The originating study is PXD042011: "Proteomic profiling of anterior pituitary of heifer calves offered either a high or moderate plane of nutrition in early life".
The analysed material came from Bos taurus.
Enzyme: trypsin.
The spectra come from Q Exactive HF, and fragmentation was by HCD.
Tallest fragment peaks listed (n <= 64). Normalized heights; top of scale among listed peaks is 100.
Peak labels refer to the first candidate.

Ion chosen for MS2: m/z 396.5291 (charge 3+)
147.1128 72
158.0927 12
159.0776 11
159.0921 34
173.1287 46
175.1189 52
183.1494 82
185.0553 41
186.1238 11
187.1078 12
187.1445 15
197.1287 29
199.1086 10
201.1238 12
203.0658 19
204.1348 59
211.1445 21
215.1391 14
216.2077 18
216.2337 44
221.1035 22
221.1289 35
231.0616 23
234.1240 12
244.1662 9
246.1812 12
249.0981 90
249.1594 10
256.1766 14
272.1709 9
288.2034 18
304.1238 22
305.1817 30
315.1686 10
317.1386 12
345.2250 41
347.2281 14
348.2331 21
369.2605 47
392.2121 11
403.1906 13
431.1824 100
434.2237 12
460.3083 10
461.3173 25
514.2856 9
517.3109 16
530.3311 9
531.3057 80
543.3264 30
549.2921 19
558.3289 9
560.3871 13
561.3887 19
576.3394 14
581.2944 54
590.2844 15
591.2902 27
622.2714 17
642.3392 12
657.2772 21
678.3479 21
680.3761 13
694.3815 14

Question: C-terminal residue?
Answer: R, arginine.

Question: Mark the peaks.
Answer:
175.12 y1
288.20 y2
345.23 y3
531.31 y4
317.14 b2
431.18 b3
657.28 b5
158.09 y1-NH3
642.34 y5-H2O
403.19 a3
159.09 immonium W

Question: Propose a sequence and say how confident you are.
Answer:
- C[Carbamidomethyl]RNPEWGLR [secure]

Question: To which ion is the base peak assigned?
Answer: What appears at m/z 431.1824 is b3, namely the first 3 residues (CRN), charge 1+.